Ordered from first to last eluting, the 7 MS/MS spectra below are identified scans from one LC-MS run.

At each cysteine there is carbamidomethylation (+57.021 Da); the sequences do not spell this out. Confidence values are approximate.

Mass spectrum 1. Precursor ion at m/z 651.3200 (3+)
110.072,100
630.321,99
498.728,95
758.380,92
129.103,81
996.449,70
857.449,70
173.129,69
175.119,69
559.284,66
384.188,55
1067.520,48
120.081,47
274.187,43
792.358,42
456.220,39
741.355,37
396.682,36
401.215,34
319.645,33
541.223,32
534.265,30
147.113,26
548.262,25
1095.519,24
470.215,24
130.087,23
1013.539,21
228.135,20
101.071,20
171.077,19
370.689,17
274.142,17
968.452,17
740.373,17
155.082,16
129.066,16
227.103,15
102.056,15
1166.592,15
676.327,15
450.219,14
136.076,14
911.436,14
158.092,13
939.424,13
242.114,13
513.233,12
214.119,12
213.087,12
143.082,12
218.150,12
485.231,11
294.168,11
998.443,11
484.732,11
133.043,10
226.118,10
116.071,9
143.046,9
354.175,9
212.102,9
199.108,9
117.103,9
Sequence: HRSCPPGFGVVQAGTPER
ID confidence: very strong, 99%
Modified residues: only the fixed ones; Observed mass: 1950.938 Da; Order taken from the database: H1-R2, S3-P5, P6-G7, G14-T15, P16-E17
Ions assigned: 175.119 = y1, 401.215 = y3, 559.284 = y5, 630.321 = y6, 758.380 = y7, 857.449 = y8, 1013.539 = y10, 294.168 = b2, 319.645 = b5^2+, 792.358 = b7, 396.682 = b7^2+, 939.424 = b8, 470.215 = b8^2+, 996.449 = b9, 498.728 = b9^2+, 1095.519 = b10, 548.262 = b10^2+, 158.092 = y1-NH3, 384.188 = y3-NH3, 485.231 = y4-NH3, 740.373 = y7-H2O, 741.355 = y7-NH3, 370.689 = y7-H2O^2+, 911.436 = a8, 968.452 = a9, 1067.520 = a10, 129.066 = internal AG, 155.082 = internal PG, 199.108 = internal TP, 227.103 = internal PE, 228.135 = internal VQ, 101.071 = Imm-Q, 102.056 = Imm-E, 110.072 = Imm-H, 120.081 = Imm-F, 133.043 = Imm-C(cam)

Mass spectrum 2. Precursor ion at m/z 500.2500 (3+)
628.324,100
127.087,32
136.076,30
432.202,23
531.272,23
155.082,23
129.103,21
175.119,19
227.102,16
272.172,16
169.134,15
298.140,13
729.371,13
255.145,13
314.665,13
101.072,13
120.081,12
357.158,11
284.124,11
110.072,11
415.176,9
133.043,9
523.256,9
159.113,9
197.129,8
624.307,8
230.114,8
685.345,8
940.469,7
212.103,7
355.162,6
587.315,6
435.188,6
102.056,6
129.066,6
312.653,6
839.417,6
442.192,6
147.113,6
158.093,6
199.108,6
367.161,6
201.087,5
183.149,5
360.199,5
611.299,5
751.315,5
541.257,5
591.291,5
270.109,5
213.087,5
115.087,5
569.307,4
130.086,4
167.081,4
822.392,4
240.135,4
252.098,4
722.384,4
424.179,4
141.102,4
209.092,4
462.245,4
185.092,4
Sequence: GPEASVTQTPVCPR
ID confidence: very strong, 99%
Modified residues: only the fixed ones; Observed mass: 1497.728 Da; Order taken from the database: G1-P2, T7-Q8
Ions assigned: 175.119 = y1, 272.172 = y2, 432.202 = y3, 531.272 = y4, 628.324 = y5, 314.665 = y5^2+, 729.371 = y6, 155.082 = b2, 284.124 = b3, 355.162 = b4, 442.192 = b5, 541.257 = b6, 158.093 = y1-NH3, 255.145 = y2-NH3, 415.176 = y3-NH3, 611.299 = y5-NH3, 839.417 = y7-H2O, 940.469 = y8-H2O, 424.179 = b5-H2O, 523.256 = b6-H2O, 127.087 = a2, 169.134 = internal PV-CO, 197.129 = internal PV, 199.108 = internal TP, 201.087 = internal EA, 209.092 = internal PE-H2O, 212.103 = internal TQ-H2O, 227.102 = internal PE, 230.114 = internal TQ, 298.140 = internal PEA, 357.158 = internal PVC, 101.072 = Imm-Q, 102.056 = Imm-E, 133.043 = Imm-C(cam)

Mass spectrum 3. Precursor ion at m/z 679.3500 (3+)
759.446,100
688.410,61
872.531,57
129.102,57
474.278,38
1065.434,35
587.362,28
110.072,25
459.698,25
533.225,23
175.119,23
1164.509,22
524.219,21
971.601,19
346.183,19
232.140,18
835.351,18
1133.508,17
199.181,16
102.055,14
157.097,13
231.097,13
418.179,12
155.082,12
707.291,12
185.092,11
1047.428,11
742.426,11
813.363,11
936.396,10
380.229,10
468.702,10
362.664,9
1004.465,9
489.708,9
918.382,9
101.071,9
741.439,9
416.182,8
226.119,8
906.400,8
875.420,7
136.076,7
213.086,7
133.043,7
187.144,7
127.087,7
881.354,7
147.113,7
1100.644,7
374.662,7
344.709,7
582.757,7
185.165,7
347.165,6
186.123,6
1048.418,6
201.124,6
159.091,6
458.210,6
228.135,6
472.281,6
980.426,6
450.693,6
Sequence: SPGPHCAQTEVIATLKNGR
ID confidence: very strong, 99%
Modified residues: only the fixed ones; Observed mass: 2035.028 Da; Order taken from the database: S1-P2, G3-A7
Ions assigned: 175.119 = y1, 232.140 = y2, 346.183 = y3, 474.278 = y4, 587.362 = y5, 688.410 = y6, 344.709 = y6^2+, 759.446 = y7, 380.229 = y7^2+, 872.531 = y8, 971.601 = y9, 1100.644 = y10, 185.092 = b2, 707.291 = b7, 835.351 = b8, 418.179 = b8^2+, 936.396 = b9, 468.702 = b9^2+, 1065.434 = b10, 533.225 = b10^2+, 1164.509 = b11, 582.757 = b11^2+, 741.439 = y7-H2O, 742.426 = y7-NH3, 458.210 = b5-H2O, 918.382 = b9-H2O, 459.698 = b9-H2O^2+, 1047.428 = b10-H2O, 1048.418 = b10-NH3, 524.219 = b10-H2O^2+, 157.097 = a2, 127.087 = internal PG-CO, 155.082 = internal PG, 213.086 = internal TE-H2O, 231.097 = internal TE, 101.071 = Imm-Q, 102.055 = Imm-E, 110.072 = Imm-H, 133.043 = Imm-C(cam)

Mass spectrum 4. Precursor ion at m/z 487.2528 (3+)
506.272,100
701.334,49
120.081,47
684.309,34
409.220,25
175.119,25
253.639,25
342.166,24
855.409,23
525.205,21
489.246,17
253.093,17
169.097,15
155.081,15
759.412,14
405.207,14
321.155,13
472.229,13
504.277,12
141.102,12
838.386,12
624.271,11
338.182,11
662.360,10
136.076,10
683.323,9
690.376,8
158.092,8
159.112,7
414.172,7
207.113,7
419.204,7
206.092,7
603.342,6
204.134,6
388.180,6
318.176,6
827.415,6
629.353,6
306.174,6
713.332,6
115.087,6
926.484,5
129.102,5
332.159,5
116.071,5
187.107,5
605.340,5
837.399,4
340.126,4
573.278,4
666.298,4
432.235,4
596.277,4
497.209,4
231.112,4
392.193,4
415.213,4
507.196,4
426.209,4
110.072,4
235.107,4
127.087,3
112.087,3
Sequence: QFRGPDPGVPAYR
ID confidence: very strong, 99%
Modified residues: none; Observed mass: 1458.737 Da; Order taken from the database: Q1-R3, G4-D6
Ions assigned: 175.119 = y1, 338.182 = y2, 409.220 = y3, 506.272 = y4, 253.639 = y4^2+, 605.340 = y5, 662.360 = y6, 759.412 = y7, 432.235 = b3, 701.334 = b6, 855.409 = b8, 158.092 = y1-NH3, 321.155 = y2-NH3, 392.193 = y3-NH3, 489.246 = y4-NH3, 415.213 = b3-NH3, 472.229 = b4-NH3, 683.323 = b6-H2O, 684.309 = b6-NH3, 342.166 = b6-H2O^2+, 837.399 = b8-H2O, 838.386 = b8-NH3, 419.204 = b8-H2O^2+, 827.415 = a8, 127.087 = internal GP-CO, 141.102 = internal PA-CO, 155.081 = internal GP, 169.097 = internal PA, 207.113 = internal AY-CO, 235.107 = internal AY, 332.159 = internal PAY, 426.209 = internal RGPD, 112.087 = Imm-R-NH3, 120.081 = Imm-F, 136.076 = Imm-Y

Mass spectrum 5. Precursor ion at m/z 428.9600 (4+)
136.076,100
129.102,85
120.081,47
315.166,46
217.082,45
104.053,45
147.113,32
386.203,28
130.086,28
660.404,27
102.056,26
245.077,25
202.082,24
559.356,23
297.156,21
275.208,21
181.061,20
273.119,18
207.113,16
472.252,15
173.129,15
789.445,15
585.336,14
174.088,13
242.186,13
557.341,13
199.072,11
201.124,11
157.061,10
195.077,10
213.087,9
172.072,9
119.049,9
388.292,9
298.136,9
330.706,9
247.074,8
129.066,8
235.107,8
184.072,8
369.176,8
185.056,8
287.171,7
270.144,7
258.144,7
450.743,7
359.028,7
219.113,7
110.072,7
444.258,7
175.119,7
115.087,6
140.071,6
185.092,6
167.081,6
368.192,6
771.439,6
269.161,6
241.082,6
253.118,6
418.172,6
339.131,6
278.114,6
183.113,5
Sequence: NSIAYMDEETGNLKK
ID confidence: very strong, 99%
Modified residues: none; Observed mass: 1711.811 Da; Order taken from the database: N1-S2, Y5-E8, G11-N12
Ions assigned: 147.113 = y1, 275.208 = y2, 388.292 = y3, 559.356 = y5, 660.404 = y6, 330.706 = y6^2+, 789.445 = y7, 202.082 = b2, 315.166 = b3, 386.203 = b4, 129.102 = y1-H2O, 130.086 = y1-NH3, 771.439 = y7-H2O, 450.743 = y8-H2O^2+, 184.072 = b2-H2O, 185.056 = b2-NH3, 297.156 = b3-H2O, 298.136 = b3-NH3, 368.192 = b4-H2O, 369.176 = b4-NH3, 174.088 = a2, 287.171 = a3, 172.072 = internal GN, 173.129 = internal SI-CO, 183.113 = internal SI-H2O, 201.124 = internal SI, 207.113 = internal AY-CO, 217.082 = internal DE-CO, 235.107 = internal AY, 242.186 = internal LK, 245.077 = internal DE, 247.074 = internal MD, 273.119 = internal TGN, 102.056 = Imm-E, 104.053 = Imm-M, 136.076 = Imm-Y

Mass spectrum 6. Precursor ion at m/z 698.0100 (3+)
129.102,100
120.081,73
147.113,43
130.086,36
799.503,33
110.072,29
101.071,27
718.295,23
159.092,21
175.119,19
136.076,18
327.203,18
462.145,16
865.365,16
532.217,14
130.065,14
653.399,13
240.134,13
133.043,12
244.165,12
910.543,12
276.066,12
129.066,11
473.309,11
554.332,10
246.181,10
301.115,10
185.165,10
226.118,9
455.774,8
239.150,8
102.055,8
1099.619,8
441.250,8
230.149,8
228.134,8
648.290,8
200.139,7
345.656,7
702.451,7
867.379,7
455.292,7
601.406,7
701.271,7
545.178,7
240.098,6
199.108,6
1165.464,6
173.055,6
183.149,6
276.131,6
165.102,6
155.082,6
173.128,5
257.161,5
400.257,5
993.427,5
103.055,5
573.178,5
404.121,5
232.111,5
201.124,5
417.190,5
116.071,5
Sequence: KQCDWFQGDQPTKNLVK
ID confidence: strong, 90%
Modified residues: only the fixed ones; Observed mass: 2091.008 Da; Order taken from the database: K1-Q2, G8-D9
Ions assigned: 147.113 = y1, 246.181 = y2, 473.309 = y4, 601.406 = y5, 702.451 = y6, 799.503 = y7, 400.257 = y7^2+, 1099.619 = y10, 257.161 = b2, 417.190 = b3, 532.217 = b4, 718.295 = b5, 865.365 = b6, 993.427 = b7, 1165.464 = b9, 867.379 = b14^2+, 129.102 = y1-H2O, 130.086 = y1-NH3, 910.543 = y8-NH3, 455.774 = y8-NH3^2+, 239.150 = b2-H2O, 240.134 = b2-NH3, 120.081 = b2-H2O^2+, 701.271 = b5-NH3, 173.055 = internal GD, 199.108 = internal PT, 200.139 = internal NL-CO, 226.118 = internal QP, 228.134 = internal NL, 230.149 = internal TK, 276.066 = internal CD, 301.115 = internal QGD, 327.203 = internal PTK, 404.121 = internal QCD, 462.145 = internal CDW, 554.332 = internal PTKNL, 653.399 = internal PTKNLV, 101.071 = Imm-Q, 133.043 = Imm-C(cam), 159.092 = Imm-W

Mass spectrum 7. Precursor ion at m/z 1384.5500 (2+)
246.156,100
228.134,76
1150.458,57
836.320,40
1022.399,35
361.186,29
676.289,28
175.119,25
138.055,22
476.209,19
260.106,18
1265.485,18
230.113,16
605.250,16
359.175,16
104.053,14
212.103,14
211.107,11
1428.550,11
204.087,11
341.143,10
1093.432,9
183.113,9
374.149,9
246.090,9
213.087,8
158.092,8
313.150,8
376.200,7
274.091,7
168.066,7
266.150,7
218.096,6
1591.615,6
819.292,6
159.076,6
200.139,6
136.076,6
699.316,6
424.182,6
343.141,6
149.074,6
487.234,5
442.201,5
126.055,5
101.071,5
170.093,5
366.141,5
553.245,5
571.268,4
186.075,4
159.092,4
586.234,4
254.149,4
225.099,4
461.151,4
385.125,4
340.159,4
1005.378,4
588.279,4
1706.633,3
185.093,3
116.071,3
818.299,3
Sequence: LNMQTGATEDDYYDGAWCAEDDAR at M+1
ID confidence: strong, 90%
Modified residues: only the fixed ones; Observed mass: 2767.085 Da (M+1 peak); Order taken from the database: L1-N2, G6-D10
Ions assigned: 175.119 = y1, 246.156 = y2, 361.186 = y3, 476.209 = y4, 605.250 = y5, 676.289 = y6, 836.320 = y7, 1022.399 = y8, 1093.432 = y9, 1150.458 = y10, 1265.485 = y11, 1428.550 = y12, 1591.615 = y13, 1706.633 = y14, 228.134 = b2, 359.175 = b3, 487.234 = b4, 588.279 = b5, 158.092 = y1-NH3, 819.292 = y7-NH3, 1005.378 = y8-NH3, 211.107 = b2-NH3, 699.316 = b7-NH3, 200.139 = a2, 159.076 = internal TG, 212.103 = internal QT-H2O, 218.096 = internal NM-CO, 230.113 = internal QT, 246.090 = internal NM, 260.106 = internal MQ, 374.149 = internal NMQ, 461.151 = internal TEDD, 101.071 = Imm-Q, 104.053 = Imm-M, 136.076 = Imm-Y, 159.092 = Imm-W

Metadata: The sample under study is from Homo sapiens. Proteome profiling of primary human endothelial cells and fibroblasts activated with interleukin 1-beta, fractionated into secreted, cytoplasmic and nuclear proteins, to define cell type-specific inflammatory signatures. This dataset holds the secreted proteins (supernatant) of stimulated dermal fibroblasts, three biological replicates each injected twice. Digestion protease: trypsin. The method of fragmentation was HCD.